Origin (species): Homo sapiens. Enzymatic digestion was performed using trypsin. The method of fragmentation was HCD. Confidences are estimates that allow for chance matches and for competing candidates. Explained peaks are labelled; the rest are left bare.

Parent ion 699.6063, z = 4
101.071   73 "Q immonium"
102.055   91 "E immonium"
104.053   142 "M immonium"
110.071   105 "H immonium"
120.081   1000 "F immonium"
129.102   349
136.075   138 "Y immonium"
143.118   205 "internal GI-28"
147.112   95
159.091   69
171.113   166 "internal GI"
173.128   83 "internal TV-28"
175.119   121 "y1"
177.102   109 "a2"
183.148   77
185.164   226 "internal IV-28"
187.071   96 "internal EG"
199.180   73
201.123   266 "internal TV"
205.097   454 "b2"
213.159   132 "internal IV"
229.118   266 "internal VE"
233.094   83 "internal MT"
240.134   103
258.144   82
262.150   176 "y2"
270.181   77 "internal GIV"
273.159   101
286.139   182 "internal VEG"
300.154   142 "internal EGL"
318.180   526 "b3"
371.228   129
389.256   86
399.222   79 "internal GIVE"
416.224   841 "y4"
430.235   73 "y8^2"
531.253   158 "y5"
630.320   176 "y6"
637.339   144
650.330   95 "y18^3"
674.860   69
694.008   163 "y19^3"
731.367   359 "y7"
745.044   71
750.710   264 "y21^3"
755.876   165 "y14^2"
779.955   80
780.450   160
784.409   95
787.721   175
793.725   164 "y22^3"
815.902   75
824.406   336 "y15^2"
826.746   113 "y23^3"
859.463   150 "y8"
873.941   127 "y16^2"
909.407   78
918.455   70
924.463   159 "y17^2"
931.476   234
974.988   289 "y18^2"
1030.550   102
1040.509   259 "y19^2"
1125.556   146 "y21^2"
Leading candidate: FGIVEGLMTTVHSYTATQKTVDGPSR
Confidence: 99%
Other candidates: none close
Error: +0.0 ppm
Backbone bonds with an ion: 17 of 25
Protein match: Glyceraldehyde-3-phosphate dehydrogenase, testis-specific (GAPDHS, O14556)
Organism: Homo sapiens